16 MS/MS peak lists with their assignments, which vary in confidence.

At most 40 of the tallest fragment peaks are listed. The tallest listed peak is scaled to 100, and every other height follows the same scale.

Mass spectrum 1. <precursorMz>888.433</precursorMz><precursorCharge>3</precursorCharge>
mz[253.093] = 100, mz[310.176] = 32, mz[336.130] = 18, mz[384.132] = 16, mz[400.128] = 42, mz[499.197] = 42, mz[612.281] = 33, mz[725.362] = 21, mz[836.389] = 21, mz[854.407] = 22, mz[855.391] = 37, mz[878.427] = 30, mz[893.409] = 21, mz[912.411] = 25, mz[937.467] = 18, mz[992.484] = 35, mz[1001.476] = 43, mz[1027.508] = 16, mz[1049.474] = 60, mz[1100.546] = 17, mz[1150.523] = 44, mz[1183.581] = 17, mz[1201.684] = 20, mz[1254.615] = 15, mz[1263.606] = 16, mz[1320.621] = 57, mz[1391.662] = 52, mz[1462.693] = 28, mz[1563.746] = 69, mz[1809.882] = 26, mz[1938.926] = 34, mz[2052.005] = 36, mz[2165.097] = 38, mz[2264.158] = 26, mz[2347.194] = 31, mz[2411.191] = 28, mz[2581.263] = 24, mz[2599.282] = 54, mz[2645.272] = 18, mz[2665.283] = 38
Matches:
* DHM[Oxidation]VLLEFVTAAGITHGMDE[Carbamidomethyl]LYK - very low, 25%
* DHM[Oxidation]VLLEFVTAAGITHGMD[Carbamidomethyl]ELYK - very low, 25%
* DHM[Oxidation]VLLEFVTAAGITH[Carbamidomethyl]GMDELYK - very low, 20%
* DHM[Oxidation]VLLEFVTAAGITHGM[Carbamidomethyl]DELYK - very low, 10%
The peaks do not settle the modification site.
Peak identities under the best match: 253.093 -> b2, 310.176 -> y2, 336.130 -> b3-CH4SO, 400.128 -> b3, 499.197 -> b4, 612.281 -> b5, 725.362 -> b6, 836.389 -> b7-H2O, 854.407 -> b7, 855.391 -> y6, 912.411 -> y7, 1001.476 -> b8, 1049.474 -> y8, 1100.546 -> b9, 1150.523 -> y9, 1183.581 -> b10-H2O, 1254.615 -> b11-H2O, 1263.606 -> y10, 1320.621 -> y11, 1391.662 -> y12, 1462.693 -> y13, 1563.746 -> y14, 1809.882 -> y16, 1938.926 -> y17, 2052.005 -> y18, 2165.097 -> y19, 2264.158 -> y20, 2347.194 -> y21-CH4SO, 2411.191 -> y21

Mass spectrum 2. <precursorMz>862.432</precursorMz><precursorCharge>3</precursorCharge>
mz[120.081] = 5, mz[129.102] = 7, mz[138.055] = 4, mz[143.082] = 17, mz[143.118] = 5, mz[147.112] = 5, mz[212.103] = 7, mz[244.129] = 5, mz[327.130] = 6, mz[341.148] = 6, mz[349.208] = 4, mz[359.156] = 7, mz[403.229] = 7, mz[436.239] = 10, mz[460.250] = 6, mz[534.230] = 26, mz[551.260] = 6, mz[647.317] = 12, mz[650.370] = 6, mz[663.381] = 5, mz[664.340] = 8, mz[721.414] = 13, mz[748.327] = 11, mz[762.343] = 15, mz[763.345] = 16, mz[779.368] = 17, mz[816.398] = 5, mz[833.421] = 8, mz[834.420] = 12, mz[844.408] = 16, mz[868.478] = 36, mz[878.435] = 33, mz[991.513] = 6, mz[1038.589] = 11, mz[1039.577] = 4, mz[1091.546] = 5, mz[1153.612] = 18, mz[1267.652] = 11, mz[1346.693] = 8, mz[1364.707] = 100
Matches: unidentified

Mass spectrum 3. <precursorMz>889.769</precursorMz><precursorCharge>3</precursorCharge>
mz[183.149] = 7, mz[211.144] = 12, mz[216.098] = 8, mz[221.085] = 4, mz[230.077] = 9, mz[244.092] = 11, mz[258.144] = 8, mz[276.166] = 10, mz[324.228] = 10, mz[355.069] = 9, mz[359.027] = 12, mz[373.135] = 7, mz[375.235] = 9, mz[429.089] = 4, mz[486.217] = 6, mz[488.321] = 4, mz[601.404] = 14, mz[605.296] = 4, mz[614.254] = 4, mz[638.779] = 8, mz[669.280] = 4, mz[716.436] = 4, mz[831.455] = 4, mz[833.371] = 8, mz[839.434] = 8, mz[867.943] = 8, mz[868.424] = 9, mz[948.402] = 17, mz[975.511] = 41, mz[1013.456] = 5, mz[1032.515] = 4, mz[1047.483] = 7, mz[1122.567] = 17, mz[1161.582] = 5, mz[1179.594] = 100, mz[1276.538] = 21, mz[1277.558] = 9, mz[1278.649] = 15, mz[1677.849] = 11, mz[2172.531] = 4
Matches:
* [Carbamidomethyl]-QLTNGDFDVNDLVGFSGDDIIVTR - low, 45%
* QLTNGD[Carbamidomethyl]FDVNDLVGFSGDDIIVTR - very low, 25%
The peaks do not settle the modification site.
Peak identities under the best match: 216.098 -> internal-TN, 230.077 -> internal-ND, 276.166 -> y2, 375.235 -> y3, 488.321 -> y4, 601.404 -> y5, 669.280 -> b6-NH3, 716.436 -> y6, 831.455 -> y7, 833.371 -> b7, 948.402 -> b8, 975.511 -> y9, 1047.483 -> b9, 1122.567 -> y10, 1161.582 -> y11-H2O, 1179.594 -> y11, 1276.538 -> b11, 1278.649 -> y12

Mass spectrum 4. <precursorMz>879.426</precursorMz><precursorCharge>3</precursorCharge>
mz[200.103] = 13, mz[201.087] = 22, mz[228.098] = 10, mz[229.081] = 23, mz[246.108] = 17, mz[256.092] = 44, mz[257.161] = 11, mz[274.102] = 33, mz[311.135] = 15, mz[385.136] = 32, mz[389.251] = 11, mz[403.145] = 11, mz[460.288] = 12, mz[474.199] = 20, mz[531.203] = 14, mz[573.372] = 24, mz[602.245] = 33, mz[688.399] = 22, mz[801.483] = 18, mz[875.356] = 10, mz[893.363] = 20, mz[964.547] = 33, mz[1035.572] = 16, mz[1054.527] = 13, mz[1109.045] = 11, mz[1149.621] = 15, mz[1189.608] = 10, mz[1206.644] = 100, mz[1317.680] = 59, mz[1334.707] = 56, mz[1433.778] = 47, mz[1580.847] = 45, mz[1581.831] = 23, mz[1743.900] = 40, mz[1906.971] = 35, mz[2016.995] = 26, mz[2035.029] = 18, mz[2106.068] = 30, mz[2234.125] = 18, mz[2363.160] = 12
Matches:
* [Carbamidomethyl]-DTEQAQYYFVQGNAYLDLANKK - moderate, 70%
Peak identities: 200.103 -> internal-QA, 246.108 -> a2, 256.092 -> b2-H2O, 274.102 -> b2, 385.136 -> b3-H2O, 389.251 -> y3, 403.145 -> b3, 460.288 -> y4, 474.199 -> internal-YYF, 531.203 -> b4, 573.372 -> y5, 602.245 -> b5, 688.399 -> y6, 801.483 -> y7, 875.356 -> b7-H2O, 893.363 -> b7, 964.547 -> y8, 1109.045 -> y19-NH3(2+), 1149.621 -> y10, 1206.644 -> y11, 1317.680 -> y12-NH3, 1334.707 -> y12, 1433.778 -> y13, 1580.847 -> y14, 1743.900 -> y15, 1906.971 -> y16, 2035.029 -> y17, 2106.068 -> y18, 2234.125 -> y19, 2363.160 -> y20

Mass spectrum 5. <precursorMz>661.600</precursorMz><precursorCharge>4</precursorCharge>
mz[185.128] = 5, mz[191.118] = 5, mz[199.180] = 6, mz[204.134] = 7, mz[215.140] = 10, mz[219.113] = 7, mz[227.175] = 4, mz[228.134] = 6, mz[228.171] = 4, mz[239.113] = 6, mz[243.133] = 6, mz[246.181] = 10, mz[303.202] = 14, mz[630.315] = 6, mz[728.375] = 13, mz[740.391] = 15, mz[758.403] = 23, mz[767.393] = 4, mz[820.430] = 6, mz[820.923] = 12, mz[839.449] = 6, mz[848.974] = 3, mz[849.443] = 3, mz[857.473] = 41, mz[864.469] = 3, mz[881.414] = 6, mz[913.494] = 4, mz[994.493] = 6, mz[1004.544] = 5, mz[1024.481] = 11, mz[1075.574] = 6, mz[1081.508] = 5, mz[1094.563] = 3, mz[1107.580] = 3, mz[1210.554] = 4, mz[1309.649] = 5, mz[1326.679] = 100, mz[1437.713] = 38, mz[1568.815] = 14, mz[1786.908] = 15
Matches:
* KVQLSDSVFAIEPNNHAVYLD[Carbamidomethyl]VK - very low, 25%
* KVQLSDSVFAIEPNNHAVYLDVK[Carbamidomethyl] - very low, 5%
* KVQLSDSVFAIEPNNH[Carbamidomethyl]AVYLDVK - very low, 5%
The peaks do not settle the modification site.
Peak identities under the best match: 185.128 -> internal-AI, 191.118 -> internal-FA-CO, 215.140 -> internal-IE-CO, 219.113 -> internal-FA, 228.134 -> internal-VQ, 228.171 -> b2, 243.133 -> internal-IE, 246.181 -> y2, 728.375 -> y12(2+), 740.391 -> b7-H2O, 758.403 -> b7, 820.430 -> y14(2+), 839.449 -> b8-H2O, 857.473 -> b8, 864.469 -> y7, 1004.544 -> b9, 1075.574 -> b10, 1309.649 -> y11-NH3, 1326.679 -> y11, 1437.713 -> y12-H2O, 1568.815 -> y13, 1786.908 -> y15

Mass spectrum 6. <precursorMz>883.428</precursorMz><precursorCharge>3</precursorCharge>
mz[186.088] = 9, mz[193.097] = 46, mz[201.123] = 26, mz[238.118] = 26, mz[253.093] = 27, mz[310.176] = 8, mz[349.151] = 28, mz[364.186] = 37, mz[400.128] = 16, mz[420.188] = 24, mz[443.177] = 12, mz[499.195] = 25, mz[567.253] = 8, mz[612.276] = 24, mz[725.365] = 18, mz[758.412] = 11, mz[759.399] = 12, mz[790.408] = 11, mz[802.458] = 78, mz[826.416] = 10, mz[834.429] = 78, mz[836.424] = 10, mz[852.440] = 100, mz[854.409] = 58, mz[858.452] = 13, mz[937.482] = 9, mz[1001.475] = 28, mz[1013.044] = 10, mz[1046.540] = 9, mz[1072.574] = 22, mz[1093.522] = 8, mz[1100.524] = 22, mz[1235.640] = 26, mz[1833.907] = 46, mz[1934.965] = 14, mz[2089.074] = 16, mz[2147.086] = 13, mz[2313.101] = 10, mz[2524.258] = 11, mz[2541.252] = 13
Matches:
* [Carbamidomethyl]-YQAFFTPTEDGVYTIVM[Oxidation]QHTVK - low, 40%
Peak identities: 193.097 -> a1, 349.151 -> b2, 364.186 -> internal-VYT, 420.188 -> b3, 443.177 -> internal-PTED, 567.253 -> b4, 858.452 -> y7, 1072.574 -> y9, 1235.640 -> y10, 1833.907 -> y16, 1934.965 -> y17

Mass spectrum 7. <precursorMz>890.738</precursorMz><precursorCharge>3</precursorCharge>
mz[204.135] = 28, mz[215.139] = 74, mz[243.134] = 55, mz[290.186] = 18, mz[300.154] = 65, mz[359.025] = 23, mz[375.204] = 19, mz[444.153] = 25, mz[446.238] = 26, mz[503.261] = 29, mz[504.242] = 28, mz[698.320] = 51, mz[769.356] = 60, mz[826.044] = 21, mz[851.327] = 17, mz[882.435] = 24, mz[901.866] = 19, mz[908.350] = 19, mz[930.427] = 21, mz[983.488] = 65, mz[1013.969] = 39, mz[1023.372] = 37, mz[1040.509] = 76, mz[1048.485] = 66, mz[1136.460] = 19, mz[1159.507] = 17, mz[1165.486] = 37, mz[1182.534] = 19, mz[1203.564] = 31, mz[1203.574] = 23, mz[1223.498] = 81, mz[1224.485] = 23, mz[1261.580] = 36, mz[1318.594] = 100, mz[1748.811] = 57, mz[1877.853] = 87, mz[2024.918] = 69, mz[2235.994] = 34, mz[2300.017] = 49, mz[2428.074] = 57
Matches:
* IEGAGM[Oxidation]AFESETIDYGTIAH[Carbamidomethyl]NADGK - moderate, 70%
Peak identities: 204.135 -> y2, 215.139 -> a2, 243.134 -> b2, 300.154 -> b3, 504.242 -> y5, 698.320 -> y6, 769.356 -> y7, 882.435 -> y8, 930.427 -> y17-H2O(2+), 983.488 -> y9, 1040.509 -> y10, 1048.485 -> y19(2+), 1203.574 -> y11, 1318.594 -> y12, 1748.811 -> y16, 1877.853 -> y17, 2024.918 -> y18, 2300.017 -> y21, 2428.074 -> y23

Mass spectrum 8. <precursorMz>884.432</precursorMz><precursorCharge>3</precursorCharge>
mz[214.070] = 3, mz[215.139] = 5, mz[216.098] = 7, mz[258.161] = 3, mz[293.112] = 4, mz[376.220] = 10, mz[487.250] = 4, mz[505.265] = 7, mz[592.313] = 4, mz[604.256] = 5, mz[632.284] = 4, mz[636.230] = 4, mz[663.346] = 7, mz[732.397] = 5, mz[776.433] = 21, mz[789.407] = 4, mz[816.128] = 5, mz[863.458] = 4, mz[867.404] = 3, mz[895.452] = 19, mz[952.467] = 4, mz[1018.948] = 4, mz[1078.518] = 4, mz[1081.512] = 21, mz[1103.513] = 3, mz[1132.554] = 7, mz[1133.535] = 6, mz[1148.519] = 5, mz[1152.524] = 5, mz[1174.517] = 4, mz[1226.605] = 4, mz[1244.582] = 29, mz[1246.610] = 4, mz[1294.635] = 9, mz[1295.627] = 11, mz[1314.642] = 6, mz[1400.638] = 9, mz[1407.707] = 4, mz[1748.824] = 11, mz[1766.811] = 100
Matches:
* KAGTAYAISTNTDIYE[Carbamidomethyl]YNLETQK - moderate, 75%
Peak identities: 376.220 -> y3, 487.250 -> y4-H2O, 505.265 -> y4, 592.313 -> b6, 663.346 -> b7, 732.397 -> y6, 776.433 -> b8, 863.458 -> b9, 895.452 -> y7, 1081.512 -> y8, 1103.513 -> y18-NH3(2+), 1244.582 -> y9, 1294.635 -> b13, 1295.627 -> b13 iso1, 1407.707 -> b14

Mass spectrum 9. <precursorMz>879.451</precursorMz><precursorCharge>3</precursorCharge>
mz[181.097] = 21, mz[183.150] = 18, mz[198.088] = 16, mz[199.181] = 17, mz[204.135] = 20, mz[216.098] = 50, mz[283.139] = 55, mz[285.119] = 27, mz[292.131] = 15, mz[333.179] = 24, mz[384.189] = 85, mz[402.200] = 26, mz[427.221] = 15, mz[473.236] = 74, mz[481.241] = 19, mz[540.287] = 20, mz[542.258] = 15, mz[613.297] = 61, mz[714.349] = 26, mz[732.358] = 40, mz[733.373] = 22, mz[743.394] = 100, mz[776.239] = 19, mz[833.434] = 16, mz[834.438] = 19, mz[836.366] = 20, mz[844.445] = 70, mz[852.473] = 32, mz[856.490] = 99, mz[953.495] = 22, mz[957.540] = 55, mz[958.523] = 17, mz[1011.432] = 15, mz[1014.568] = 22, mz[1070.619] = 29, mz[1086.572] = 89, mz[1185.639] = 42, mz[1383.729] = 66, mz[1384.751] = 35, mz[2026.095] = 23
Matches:
* [Carbamidomethyl]-SASVASATPAAPANPTVELTPELAEGK - moderate, 75%
Peak identities: 198.088 -> b2-H2O, 204.135 -> y2, 216.098 -> b2, 283.139 -> internal-PAN, 285.119 -> b3-H2O, 333.179 -> y3, 384.189 -> b4-H2O, 402.200 -> b4, 427.221 -> internal-PTVE, 473.236 -> b5, 481.241 -> internal-PANPT, 542.258 -> b6-H2O, 613.297 -> b7-H2O, 714.349 -> b8-H2O, 732.358 -> b8, 743.394 -> y7, 833.434 -> y16(2+), 844.445 -> y8, 957.540 -> y9, 1086.572 -> y10, 1185.639 -> y11, 1383.729 -> y13

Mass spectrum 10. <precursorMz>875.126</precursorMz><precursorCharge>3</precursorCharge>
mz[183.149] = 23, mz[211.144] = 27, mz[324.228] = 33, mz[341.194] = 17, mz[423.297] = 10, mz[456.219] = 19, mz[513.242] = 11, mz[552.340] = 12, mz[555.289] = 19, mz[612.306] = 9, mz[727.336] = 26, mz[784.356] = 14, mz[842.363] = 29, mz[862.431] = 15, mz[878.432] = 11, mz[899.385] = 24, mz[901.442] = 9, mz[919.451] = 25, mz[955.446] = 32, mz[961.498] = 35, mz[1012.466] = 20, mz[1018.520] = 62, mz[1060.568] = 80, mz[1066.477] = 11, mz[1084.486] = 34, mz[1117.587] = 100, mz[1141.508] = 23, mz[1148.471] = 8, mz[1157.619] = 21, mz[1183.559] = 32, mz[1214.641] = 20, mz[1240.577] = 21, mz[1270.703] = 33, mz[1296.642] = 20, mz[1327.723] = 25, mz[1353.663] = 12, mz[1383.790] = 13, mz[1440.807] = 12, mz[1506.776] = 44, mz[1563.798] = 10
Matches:
* NSPEQAKFTLLYAKLGDSINNTAK - very low, 25%
* FMETVAQ[Deamidated]FERILNDSGLIRLNR - very low, 10%
* FMETVAQFERILNDSGLIRLNR via the M+1 peak - very low, 5%
Peak identities under the best match: 862.431 -> y8, 901.442 -> y9-H2O, 919.451 -> y9, 1214.641 -> y12-NH3

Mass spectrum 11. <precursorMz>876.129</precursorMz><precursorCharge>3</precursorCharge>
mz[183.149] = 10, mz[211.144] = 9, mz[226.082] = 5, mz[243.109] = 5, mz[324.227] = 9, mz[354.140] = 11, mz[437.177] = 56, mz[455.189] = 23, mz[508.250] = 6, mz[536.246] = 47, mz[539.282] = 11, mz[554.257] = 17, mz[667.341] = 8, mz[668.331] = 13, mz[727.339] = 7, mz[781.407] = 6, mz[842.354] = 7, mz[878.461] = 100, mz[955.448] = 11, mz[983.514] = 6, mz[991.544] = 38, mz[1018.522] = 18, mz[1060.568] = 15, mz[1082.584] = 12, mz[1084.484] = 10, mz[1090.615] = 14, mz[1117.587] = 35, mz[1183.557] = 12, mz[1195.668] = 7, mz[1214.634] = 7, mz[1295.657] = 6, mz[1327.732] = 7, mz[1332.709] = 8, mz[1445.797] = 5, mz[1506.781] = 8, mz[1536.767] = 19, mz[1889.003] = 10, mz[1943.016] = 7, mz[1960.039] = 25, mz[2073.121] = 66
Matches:
* ANGQ[Ammonia-loss]TVLAEGEKINQVLPLEGFSTK - low, 60%
* AN[Ammonia-loss]GQTVLAEGEKINQVLPLEGFSTK - very low, 10%
The peaks do not settle the modification site.
Peak identities under the best match: 183.149 -> internal-LP-CO, 211.144 -> internal-LP, 226.082 -> b3-NH3, 243.109 -> b3, 324.227 -> internal-LPL, 354.140 -> b4, 437.177 -> b5-H2O, 455.189 -> b5, 536.246 -> b6-H2O, 539.282 -> y5, 554.257 -> b6, 667.341 -> b7, 668.331 -> y6, 781.407 -> y7, 878.461 -> y8, 991.544 -> y9, 1090.615 -> y10, 1332.709 -> y12, 1445.797 -> y13, 1536.767 -> b15, 1889.003 -> y17, 1943.016 -> y18-NH3, 1960.039 -> y18, 2073.121 -> y19

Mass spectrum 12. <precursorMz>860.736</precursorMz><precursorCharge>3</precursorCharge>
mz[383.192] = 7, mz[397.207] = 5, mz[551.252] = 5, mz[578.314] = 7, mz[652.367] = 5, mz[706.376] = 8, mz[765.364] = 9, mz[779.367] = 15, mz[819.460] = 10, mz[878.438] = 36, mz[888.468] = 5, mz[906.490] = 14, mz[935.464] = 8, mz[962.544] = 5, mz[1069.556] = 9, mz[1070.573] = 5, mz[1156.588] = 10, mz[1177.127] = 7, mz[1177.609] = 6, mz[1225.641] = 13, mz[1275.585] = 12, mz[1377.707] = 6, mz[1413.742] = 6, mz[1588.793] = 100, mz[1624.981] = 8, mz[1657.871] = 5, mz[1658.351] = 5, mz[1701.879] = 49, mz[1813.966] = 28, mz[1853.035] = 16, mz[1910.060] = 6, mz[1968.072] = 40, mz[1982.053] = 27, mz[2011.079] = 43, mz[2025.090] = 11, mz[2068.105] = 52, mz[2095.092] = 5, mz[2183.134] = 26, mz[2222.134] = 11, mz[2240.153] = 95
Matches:
* IGPTTEN[Deamidated]N[Deamidated]FSVDFSYSIQTSATAK - moderate, 70%
Peak identities: 578.314 -> y6, 706.376 -> y7, 819.460 -> y8, 906.490 -> y9, 1069.556 -> y10, 1156.588 -> y11

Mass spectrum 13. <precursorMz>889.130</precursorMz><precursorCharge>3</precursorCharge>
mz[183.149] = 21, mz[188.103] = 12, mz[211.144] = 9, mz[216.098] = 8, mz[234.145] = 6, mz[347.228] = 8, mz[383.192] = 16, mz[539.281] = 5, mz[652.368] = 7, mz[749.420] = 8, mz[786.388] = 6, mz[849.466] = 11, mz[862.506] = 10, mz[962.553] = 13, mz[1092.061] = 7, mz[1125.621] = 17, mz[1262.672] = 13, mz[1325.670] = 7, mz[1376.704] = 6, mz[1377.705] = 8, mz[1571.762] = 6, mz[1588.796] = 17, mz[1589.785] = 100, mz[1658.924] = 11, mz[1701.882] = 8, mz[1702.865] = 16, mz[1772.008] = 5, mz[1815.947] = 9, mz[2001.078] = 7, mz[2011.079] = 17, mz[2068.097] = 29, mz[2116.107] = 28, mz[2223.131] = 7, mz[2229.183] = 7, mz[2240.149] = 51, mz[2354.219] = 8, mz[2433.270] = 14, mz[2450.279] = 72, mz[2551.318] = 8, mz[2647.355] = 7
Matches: unidentified

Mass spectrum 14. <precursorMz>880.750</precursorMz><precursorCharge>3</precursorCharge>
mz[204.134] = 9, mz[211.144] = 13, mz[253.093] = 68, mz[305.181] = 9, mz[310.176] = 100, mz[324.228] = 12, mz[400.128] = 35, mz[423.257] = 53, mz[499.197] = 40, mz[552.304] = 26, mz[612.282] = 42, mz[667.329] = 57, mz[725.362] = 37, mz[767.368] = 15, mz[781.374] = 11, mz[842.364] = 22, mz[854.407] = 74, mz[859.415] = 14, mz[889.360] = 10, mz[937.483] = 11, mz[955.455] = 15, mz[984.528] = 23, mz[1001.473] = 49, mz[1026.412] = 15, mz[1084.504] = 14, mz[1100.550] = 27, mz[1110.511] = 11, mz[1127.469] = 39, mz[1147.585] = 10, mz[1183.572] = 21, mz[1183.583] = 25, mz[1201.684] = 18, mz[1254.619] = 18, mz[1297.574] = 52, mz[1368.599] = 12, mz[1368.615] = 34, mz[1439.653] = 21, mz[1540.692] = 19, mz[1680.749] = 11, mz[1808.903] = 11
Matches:
* DHM[Oxidation]VLLEFVTAAGFTHGMDELYK - moderate, 75%
Peak identities: 253.093 -> b2, 310.176 -> y2, 400.128 -> b3, 423.257 -> y3, 499.197 -> b4, 552.304 -> y4, 612.282 -> b5, 667.329 -> y5, 725.362 -> b6, 854.407 -> b7, 859.415 -> parent-CH4SO(3+), 1001.473 -> b8, 1100.550 -> b9, 1183.583 -> b10-H2O, 1254.619 -> b11-H2O, 1297.574 -> y11, 1368.615 -> y12, 1439.653 -> y13, 1540.692 -> y14

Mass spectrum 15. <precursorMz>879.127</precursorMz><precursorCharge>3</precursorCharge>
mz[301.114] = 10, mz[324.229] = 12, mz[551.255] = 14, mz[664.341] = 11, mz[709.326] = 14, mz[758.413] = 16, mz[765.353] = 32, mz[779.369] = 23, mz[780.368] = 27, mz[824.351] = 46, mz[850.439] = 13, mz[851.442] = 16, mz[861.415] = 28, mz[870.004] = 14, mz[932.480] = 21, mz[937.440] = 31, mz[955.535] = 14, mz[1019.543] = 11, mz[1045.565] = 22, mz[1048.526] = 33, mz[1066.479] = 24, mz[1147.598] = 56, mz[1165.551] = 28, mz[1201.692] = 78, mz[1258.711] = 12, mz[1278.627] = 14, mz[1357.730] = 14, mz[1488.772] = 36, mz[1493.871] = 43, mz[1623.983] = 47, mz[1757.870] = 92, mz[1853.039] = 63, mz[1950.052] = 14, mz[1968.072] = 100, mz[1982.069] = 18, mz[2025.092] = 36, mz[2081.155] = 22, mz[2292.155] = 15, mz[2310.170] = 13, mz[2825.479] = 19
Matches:
* SKGEELFTGVVPILVELDGDVN[Ammonia-loss]GHK - very low, 30%
Peak identities: 324.229 -> internal-PIL, 709.326 -> y7, 824.351 -> y8, 937.440 -> y9, 1048.526 -> b10, 1066.479 -> y10, 1147.598 -> b11, 1165.551 -> y11, 1278.627 -> y12, 1357.730 -> b13, 1488.772 -> y14

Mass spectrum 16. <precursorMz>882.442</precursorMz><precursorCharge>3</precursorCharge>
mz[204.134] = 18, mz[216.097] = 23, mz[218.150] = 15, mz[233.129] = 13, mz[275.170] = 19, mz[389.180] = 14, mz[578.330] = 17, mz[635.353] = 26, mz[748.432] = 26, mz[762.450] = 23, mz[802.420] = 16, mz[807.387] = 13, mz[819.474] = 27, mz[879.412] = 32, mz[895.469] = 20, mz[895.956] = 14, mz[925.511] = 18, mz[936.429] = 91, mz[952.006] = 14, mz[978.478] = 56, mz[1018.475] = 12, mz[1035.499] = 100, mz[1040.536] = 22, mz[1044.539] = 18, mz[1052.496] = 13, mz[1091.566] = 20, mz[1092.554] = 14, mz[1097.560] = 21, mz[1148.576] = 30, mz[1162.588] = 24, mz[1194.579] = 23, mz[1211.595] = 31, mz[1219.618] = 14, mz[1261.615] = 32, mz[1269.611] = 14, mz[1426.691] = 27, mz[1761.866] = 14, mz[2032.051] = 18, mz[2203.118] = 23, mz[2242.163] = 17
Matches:
* [Carbamidomethyl]-KVYTEEEVLANTGNDYALNFVAK - very low, 35%
* KVYTEE[Carbamidomethyl]EVLANTGNDYALNFVAK - very low, 15%
* KVYTE[Carbamidomethyl]EEVLANTGNDYALNFVAK - very low, 15%
The peaks do not settle the modification site.
Peak identities under the best match: 216.097 -> internal-NT, 218.150 -> y2, 578.330 -> y5, 762.450 -> y7, 807.387 -> b6, 925.511 -> y8, 936.429 -> b7, 1018.475 -> b8-NH3, 1035.499 -> b8, 1040.536 -> y9, 1148.576 -> b9, 1194.579 -> y11-NH3, 1211.595 -> y11, 1219.618 -> b10, 1426.691 -> y13

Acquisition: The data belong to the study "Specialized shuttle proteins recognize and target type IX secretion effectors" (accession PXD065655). Source organism: Flavobacterium johnsoniae. Proteins were cut into peptides with trypsin. Spectrometer: Q Exactive Plus. Note that fragments of known charge are reported as if singly charged.